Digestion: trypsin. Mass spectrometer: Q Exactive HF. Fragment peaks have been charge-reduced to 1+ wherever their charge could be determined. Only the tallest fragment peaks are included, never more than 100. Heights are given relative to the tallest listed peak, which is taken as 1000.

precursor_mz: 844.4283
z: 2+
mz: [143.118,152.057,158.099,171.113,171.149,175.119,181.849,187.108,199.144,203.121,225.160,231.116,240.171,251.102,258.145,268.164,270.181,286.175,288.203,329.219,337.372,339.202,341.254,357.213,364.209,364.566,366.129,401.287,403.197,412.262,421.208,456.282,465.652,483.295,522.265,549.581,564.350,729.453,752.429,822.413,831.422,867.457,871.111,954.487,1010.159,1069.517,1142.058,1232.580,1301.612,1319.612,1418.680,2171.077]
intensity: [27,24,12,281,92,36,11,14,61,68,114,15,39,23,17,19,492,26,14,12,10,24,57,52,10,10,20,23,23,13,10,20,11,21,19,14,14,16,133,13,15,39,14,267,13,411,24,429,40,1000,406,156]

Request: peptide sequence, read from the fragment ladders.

Precursor at m/z 844.4283 and 2+, hence neutral mass 1686.842 Da.

For the y series, read from the C-terminus and start from water plus a proton (19.018):
y1 175.119: +156.101 = R
y2 288.203: +113.084 = L/I
y3 401.287: +113.084 = L/I
y4 564.350: +163.063 = Y
y6 752.429: +188.079 = a gap that fits G + M, or S + T (order open)
y7 867.457: +115.028 = D
y8 954.487: +87.030 = S
y9 1069.517: +115.030 = D
y10 1232.580: +163.063 = Y
y11 1319.612: +87.032 = S
y12 1418.680: +99.068 = V
Interval from the last y ion to the full peptide (MH+): 269.17 = a gap that fits L/I + R (order open)

b ladder, read from the N-terminal end, beginning with a proton (1.007):
b2 171.113: +170.106 = a gap that fits A + V, or G + L/I (order open)
b3 270.181: +99.068 = V
b5 456.282: +186.101 = a gap that fits S + V (order open)

Reading, N- to C-terminus: (170.106 Da)VVSYDSD(188.079 Da)YLLR (unresolved stretches are given as masses). Leu and Ile weigh the same, so both are written L.

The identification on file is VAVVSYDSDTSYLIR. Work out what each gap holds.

170.106 Da is VA, whose residues add up to 170.106.
188.079 Da is TS, whose residues add up to 188.080.
Its calculated mass is 1686.846 Da, and the precursor gives 1686.842.

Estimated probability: 0.99
Assignments: a2 143.118; b2 171.113; int(VV-CO) 171.149; y1 175.119; int(VS) 187.108; int(VV) 199.144; int(SY) 251.102; int(VVS-H2O) 268.164; b3 270.181; int(VVS) 286.175; y2 288.203; int(AVVS) 357.213; int(SYD) 366.129; y3 401.287; b5 456.282; y4 564.350; y6 752.429; y7 867.457; y8 954.487; y9 1069.517; y10 1232.580; y11-H2O 1301.612; y11 1319.612; y12 1418.680